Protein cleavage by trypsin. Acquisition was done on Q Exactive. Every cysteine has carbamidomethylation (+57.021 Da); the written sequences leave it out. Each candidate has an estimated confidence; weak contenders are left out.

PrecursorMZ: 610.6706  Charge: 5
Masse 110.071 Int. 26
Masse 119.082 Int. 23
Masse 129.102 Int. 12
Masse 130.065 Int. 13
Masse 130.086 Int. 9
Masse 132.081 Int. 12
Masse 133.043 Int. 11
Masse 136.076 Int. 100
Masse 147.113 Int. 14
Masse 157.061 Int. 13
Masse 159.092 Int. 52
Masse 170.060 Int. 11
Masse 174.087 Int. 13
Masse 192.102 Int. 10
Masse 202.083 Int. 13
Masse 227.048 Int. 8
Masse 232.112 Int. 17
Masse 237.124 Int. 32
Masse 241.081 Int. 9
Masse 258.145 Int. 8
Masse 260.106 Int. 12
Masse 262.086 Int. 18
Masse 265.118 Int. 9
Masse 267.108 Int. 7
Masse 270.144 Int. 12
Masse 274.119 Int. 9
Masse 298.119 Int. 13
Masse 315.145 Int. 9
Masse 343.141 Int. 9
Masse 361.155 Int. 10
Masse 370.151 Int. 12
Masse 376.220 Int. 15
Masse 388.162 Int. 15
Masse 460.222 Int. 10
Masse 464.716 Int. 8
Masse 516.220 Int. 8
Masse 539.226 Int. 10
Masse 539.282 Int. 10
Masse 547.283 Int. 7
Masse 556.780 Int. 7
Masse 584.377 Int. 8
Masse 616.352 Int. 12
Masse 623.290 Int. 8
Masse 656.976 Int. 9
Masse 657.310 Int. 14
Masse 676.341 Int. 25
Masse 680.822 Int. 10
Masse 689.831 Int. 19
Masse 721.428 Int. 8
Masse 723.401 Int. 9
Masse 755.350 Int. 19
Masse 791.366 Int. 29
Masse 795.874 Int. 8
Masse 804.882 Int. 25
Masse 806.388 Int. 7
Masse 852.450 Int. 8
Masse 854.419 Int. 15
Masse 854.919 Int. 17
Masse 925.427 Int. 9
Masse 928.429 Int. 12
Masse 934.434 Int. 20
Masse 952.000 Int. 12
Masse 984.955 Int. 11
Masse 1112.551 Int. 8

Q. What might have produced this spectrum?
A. NSWQEGDTYTCVVMHEALHN[+0.9840]HYTQK, probability 0.99

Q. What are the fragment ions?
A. 147.113 is y1, 376.220 is y3, 539.282 is y4, 270.144 is y4^2+, 676.341 is y5, 791.366 is y6, 928.429 is y7, 464.716 is y7^2+, 1112.551 is y9, 556.780 is y9^2+, 689.831 is y11^2+, 460.222 is y11^3+, 755.350 is y12^2+, 804.882 is y13^2+, 854.419 is y14^2+, 934.434 is y15^2+, 623.290 is y15^3+, 984.955 is y16^2+, 656.976 is y16^3+, 202.083 is b2, 388.162 is b3, 516.220 is b4, 129.102 is y1-H2O, 130.086 is y1-NH3, 258.145 is y2-NH3, 680.822 is y11-H2O^2+, 795.874 is y13-H2O^2+, 925.427 is y15-H2O^2+, 370.151 is b3-H2O, 174.087 is a2, 232.112 is int CV-CO, 237.124 is int TY-CO, 260.106 is int CV, 262.086 is int TC, 265.118 is int TY, 267.108 is int HE, 274.119 is int SW, 315.145 is int WQ, 343.141 is int TCV-H2O, 361.155 is int TCV, 110.071 is imm(H), 133.043 is imm(C(cam)), 136.076 is imm(Y), 159.092 is imm(W), 657.310 is y16^3+ isotope, 854.919 is y14^2+ isotope

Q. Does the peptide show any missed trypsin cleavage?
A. None present.

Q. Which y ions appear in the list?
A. y1, y3, y4, y5, y6, y7, y9, y11, y12, y13, y14, y15 and y16.

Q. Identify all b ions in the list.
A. b2, b3 and b4.